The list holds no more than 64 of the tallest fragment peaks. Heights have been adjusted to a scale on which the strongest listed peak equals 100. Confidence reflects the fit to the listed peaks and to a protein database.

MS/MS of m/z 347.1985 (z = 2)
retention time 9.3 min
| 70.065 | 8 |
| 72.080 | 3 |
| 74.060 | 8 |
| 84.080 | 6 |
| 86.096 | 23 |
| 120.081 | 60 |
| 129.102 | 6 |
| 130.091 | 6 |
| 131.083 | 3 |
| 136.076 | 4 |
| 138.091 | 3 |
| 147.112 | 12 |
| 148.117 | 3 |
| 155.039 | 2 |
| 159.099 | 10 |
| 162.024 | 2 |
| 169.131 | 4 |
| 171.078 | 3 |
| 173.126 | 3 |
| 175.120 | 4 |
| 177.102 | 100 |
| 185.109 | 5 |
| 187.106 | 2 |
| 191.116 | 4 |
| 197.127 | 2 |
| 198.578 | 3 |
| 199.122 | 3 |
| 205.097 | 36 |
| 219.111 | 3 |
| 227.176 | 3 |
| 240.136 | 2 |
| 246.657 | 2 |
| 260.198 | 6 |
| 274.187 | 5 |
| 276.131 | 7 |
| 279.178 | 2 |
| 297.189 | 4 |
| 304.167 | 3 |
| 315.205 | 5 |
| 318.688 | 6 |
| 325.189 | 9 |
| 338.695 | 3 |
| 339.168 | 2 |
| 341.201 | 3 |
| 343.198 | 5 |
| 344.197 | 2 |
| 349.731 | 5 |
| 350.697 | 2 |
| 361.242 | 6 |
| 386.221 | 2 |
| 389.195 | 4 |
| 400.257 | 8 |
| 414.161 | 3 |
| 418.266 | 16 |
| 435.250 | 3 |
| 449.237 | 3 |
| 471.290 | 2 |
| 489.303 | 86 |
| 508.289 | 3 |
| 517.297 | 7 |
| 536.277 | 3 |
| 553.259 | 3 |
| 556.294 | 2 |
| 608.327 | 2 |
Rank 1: GFAGTIK
Confidence: 99%
PTMs: none; Molecular formula: C32H52N8O9; Monoisotopic mass: 692.3857 Da; Species: Pseudomonas taiwanensis; Precursor neutral mass: 692.382 Da; Residues whose order the peaks leave open: none
Assigned peaks:
177.102	a2
489.303	y5
120.081	imm. F
205.097	b2
86.096	imm. L/I
418.266	y4
147.112	y1
74.060	imm. T
400.257	y4-H2O
276.131	b3
84.080	imm. K-NH3
260.198	y2
361.242	y3
129.102	y1-H2O
318.688	y6 2+
343.198	int. AGTI
191.116	int. FA-CO
148.117	y1 isotope
219.111	int. FA
471.290	y5-H2O

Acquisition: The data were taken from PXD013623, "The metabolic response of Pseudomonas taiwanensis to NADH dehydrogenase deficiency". Species: Pseudomonas taiwanensis. The study tests whether the three respiratory-chain NADH dehydrogenases of the obligate aerobe Pseudomonas taiwanensis are essential, and how knocking out their genes affects physiology and metabolism. Proteomes of wild type and knockout strains were sampled at early, mid and late exponential growth. Cells sampled at OD600 0.5, 2.5 and after glucose depletion; proteins extracted from biomass and prepared for shotgun proteomics by a published protocol; LC-MS on an Agilent 6550 iFunnel Q-TOF. Sample details: strain: VLB120; material: cells. The proteins were cleaved with trypsin. Instrument for these spectra: 6550 iFunnel Q-TOF LC/MS.